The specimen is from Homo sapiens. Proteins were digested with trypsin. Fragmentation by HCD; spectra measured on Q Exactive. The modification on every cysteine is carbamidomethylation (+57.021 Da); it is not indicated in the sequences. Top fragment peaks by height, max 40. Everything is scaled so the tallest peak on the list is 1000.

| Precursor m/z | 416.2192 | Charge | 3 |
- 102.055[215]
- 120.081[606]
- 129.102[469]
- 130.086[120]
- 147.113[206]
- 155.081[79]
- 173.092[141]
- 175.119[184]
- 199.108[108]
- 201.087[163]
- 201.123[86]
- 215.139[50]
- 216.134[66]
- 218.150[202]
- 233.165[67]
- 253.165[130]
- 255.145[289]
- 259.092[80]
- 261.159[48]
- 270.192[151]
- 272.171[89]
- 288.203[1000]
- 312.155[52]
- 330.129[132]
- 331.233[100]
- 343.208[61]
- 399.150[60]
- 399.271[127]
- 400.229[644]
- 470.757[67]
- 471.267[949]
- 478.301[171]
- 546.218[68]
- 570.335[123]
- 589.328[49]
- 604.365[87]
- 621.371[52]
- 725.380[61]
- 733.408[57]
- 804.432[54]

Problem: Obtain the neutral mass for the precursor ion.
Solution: The neutral mass is 1245.636 Da, from (m/z − 1.00728) × 3.

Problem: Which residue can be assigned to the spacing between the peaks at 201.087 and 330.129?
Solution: The residue matching the gap of 129.042 is glutamate (E), residue mass 129.043.

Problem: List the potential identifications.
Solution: AEELSFVAGAPR, 99%

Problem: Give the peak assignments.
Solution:
imm E: 102.06
imm F: 120.08
a2: 173.09
y1: 175.12
b2: 201.09
internal LS: 201.12
y2-NH3: 255.15
internal EE: 259.09
y2: 272.17
b3: 330.13
y3: 343.21
y4: 400.23
y5: 471.27
y6: 570.34
y8: 804.43

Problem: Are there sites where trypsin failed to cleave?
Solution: Count: 0.

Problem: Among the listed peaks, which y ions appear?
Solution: y1, y2, y3, y4, y5, y6 and y8.